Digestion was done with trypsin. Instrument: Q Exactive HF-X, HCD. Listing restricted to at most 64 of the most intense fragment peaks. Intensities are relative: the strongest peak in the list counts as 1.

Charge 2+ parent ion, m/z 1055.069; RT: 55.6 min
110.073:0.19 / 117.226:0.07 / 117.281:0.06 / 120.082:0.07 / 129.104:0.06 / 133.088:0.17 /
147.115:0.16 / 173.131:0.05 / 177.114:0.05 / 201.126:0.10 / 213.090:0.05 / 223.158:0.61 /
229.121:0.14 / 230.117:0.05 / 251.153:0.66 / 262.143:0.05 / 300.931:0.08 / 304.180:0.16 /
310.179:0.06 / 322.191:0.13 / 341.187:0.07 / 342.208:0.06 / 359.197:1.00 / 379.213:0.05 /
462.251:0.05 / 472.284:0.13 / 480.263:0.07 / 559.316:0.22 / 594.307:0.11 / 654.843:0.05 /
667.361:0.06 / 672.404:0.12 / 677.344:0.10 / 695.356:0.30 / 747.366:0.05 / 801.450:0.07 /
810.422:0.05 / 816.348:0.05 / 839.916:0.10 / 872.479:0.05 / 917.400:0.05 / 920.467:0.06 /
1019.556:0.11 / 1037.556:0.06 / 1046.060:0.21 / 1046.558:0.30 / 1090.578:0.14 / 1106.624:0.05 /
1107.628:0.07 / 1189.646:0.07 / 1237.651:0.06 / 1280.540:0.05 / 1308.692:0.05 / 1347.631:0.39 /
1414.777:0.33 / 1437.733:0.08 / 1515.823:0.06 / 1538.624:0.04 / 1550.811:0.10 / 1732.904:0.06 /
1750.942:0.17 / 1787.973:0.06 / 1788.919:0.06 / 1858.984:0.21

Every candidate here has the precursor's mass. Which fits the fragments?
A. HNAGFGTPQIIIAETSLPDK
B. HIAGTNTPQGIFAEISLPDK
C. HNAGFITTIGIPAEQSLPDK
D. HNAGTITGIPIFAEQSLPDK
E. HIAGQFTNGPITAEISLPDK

Option B. Matches among the b and y ions: 7 for A, 26 for B, 7 for C, 11 for D and 18 for E.

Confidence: confident, 99%
Fragment annotation:
immonium H	110.073
immonium F	120.082
y1-H2O	129.104
y1	147.115
internal IS-CO	173.131
internal IS	201.126
internal PD	213.090
a2	223.158
internal AGT	230.117
b2	251.153
y2	262.143
b3-H2O	304.180
b3	322.191
y3-H2O	341.187
y3	359.197
b4	379.213
b5-H2O	462.251
y4	472.284
b5	480.263
y5	559.316
b6	594.307
b13 2+	654.843
a7	667.361
y6	672.404
b7-H2O	677.344
b7	695.356
y7	801.450
b16-H2O 2+	810.422
y8	872.479
b9	920.467
y9	1019.556
prec-H2O 2+	1046.060
prec-NH3 2+	1046.558
b11	1090.578
b12	1237.651
b13	1308.692
y13	1414.777
b14	1437.733
y14	1515.823
b15	1550.811
b17-H2O	1732.904
b17	1750.942
y18	1858.984